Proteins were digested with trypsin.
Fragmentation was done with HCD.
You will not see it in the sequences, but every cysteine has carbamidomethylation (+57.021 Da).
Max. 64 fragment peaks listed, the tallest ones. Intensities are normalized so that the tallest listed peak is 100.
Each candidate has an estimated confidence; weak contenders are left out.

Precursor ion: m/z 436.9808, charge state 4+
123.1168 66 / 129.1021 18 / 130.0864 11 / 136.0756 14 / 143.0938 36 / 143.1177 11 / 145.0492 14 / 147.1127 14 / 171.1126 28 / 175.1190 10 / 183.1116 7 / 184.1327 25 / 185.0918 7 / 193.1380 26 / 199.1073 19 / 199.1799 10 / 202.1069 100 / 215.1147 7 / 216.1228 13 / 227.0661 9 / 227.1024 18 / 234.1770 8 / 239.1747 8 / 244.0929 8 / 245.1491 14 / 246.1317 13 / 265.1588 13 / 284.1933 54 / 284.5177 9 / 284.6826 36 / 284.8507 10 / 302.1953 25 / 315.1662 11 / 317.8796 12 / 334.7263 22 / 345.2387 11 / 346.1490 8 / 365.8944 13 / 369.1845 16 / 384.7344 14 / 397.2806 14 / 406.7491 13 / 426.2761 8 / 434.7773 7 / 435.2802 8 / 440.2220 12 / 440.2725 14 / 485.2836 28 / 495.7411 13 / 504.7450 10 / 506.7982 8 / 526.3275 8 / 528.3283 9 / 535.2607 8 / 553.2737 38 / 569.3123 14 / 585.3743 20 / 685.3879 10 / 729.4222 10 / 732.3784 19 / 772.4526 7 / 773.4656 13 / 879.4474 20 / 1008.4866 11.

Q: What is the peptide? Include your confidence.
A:
1. VALLQDPEFYEHRK (secure, 99%)

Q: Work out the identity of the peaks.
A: 284.1933 [b3], 553.2737 [y8++], 171.1126 [b2], 879.4474 [y6], 732.3784 [y5], 129.1021 [y1-H2O], 369.1845 [y8+++], 147.1127 [y1], 397.2806 [b4], 569.3123 [y4], 136.0756 [Imm-Y], 440.2725 [y3], 495.7411 [y7-H2O++], 440.2220 [y6++], 1008.4866 [y7], 143.1177 [a2], 130.0864 [y1-NH3], 504.7450 [y7++]

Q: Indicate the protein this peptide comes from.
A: Bifunctional 3'-phosphoadenosine 5'-phosphosulfate synthase 2 (Papss2, O88428), residues 331 to 344 (other genes whose proteins hold it: 1).

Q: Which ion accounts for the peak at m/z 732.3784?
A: Ion: y5. m/z: 732.3784. Corresponds to the last 5 residues (YEHRK), charge 1+.

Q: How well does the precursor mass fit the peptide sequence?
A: The calculated m/z equals 436.9809; accordingly, the error equals -0.2 ppm.

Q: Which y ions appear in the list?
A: y1, y3, y4, y5, y6, y7 and y8.